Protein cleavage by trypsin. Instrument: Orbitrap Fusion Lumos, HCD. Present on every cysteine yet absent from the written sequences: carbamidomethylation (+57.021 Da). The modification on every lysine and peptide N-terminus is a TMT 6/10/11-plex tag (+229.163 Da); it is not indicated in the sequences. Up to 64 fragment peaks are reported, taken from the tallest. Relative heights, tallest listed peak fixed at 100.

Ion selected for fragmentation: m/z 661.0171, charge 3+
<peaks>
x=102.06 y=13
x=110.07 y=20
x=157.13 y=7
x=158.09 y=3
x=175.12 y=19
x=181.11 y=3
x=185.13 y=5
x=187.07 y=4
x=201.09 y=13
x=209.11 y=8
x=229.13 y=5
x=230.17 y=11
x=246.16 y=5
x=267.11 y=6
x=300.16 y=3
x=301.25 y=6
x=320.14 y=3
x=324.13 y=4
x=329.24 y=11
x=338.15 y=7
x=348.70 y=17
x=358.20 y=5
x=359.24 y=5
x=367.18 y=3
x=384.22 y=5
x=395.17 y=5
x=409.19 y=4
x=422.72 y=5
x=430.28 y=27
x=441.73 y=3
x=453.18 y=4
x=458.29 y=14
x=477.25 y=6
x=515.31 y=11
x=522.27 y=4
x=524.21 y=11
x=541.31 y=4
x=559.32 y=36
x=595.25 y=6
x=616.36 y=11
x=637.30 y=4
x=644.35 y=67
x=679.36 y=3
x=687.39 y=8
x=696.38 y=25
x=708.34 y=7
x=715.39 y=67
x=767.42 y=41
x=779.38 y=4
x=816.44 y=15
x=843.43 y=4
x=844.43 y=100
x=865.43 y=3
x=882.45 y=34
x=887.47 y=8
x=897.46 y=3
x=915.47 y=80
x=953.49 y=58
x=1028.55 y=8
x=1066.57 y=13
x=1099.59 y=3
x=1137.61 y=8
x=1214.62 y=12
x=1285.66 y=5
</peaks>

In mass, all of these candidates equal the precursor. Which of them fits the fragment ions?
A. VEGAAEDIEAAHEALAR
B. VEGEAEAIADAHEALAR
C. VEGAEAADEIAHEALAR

B; VEGEAEAIADAHEALAR. Matched b and y ions stand at 14 for A, 26 for B and 15 for C.

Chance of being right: 0.99
Fragment matches: 844.43 b6 | 915.47 b7 | 715.39 b5 | 644.35 b4 | 953.49 y9 | 767.42 y7 | 559.32 y5 | 882.45 y8 | 430.28 y4 | 696.38 y6 | 110.07 H immonium | 175.12 y1 | 348.70 y6^2 | 816.44 a6 | 458.29 b2 | 201.09 int EA | 1066.57 y10 | 102.06 E immonium | 1214.62 b10 | 616.36 a4 | 230.17 cleaved tag | 515.31 b3 | 329.24 b1 | 1137.61 y11 | 209.11 int AH | 1028.55 b8 | 887.47 a7 | 687.39 a5 | 338.15 int AHE | 157.13 int AI-28 | 267.11 int HE | 477.25 y9^2 | 301.25 a1 | 384.22 y7^2 | 229.13 y2-17 | 185.13 int AI | 1285.66 b11 | 359.24 y3 | 246.16 y2 | 395.17 int ADAH | 453.18 int DAHE | 409.19 int AHEA | 187.07 int EG | 541.31 y5-18 | 324.13 int DAH | 158.09 y1-17 | 181.11 int AH-28 | 679.36 y6-17 | 300.16 int IAD | 865.43 y8-17 | 441.73 y8^2 | 320.14 int AHE-18 | 1099.59 b9 | 897.46 b7-18